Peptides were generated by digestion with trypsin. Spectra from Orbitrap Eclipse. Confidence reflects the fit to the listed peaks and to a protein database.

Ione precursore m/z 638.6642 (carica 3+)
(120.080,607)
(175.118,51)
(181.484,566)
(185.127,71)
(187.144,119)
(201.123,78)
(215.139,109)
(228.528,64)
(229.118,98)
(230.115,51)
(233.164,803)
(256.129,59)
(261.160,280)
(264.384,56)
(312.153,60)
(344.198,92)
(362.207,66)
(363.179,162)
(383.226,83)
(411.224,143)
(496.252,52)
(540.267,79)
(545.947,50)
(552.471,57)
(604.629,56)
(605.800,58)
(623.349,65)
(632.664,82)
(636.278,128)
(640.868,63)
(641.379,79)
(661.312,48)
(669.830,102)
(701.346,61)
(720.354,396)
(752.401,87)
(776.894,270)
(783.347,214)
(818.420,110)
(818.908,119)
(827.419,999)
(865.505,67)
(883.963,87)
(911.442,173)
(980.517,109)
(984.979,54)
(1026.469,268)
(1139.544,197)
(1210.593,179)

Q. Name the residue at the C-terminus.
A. That is arginine (R).

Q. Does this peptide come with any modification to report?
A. Nope.

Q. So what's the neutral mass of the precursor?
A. 1912.971 Da, found by subtracting 1.00728 from the m/z and multiplying the difference by 3.

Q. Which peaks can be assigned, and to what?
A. y1 175.118, y3 363.179, y6 636.278, y7 783.347, y8 911.442, y9 1026.469, y10 1139.544, y11 1210.593, y11(2+) 605.800, y12(2+) 669.830, y13(2+) 720.354, y14(2+) 776.894, y15(2+) 827.419, y16(2+) 883.963, b2 261.160, b3 362.207, y12-NH3(2+) 661.312, y15-H2O(2+) 818.420, y15-NH3(2+) 818.908, b3-H2O 344.198, a2 233.164, parent-H2O(3+) 632.664, internal AI 185.127, internal LT-CO 187.144, internal ID-CO 201.123, internal LT 215.139, internal ID 229.118, internal TQ 230.115, imm. F 120.080

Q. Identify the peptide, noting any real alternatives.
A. FLTLTQAIDKFSADGMR [0.99]

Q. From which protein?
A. Leucine--tRNA ligase, cytoplasmic (LARS1, Q9P2J5), residues 724 to 740.

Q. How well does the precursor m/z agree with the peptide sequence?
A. Theory gives m/z 638.6645; the error is then -0.5 ppm.

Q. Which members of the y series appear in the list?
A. y1, y3, y6, y7, y8, y9, y10, y11, y12, y13, y14, y15 and y16.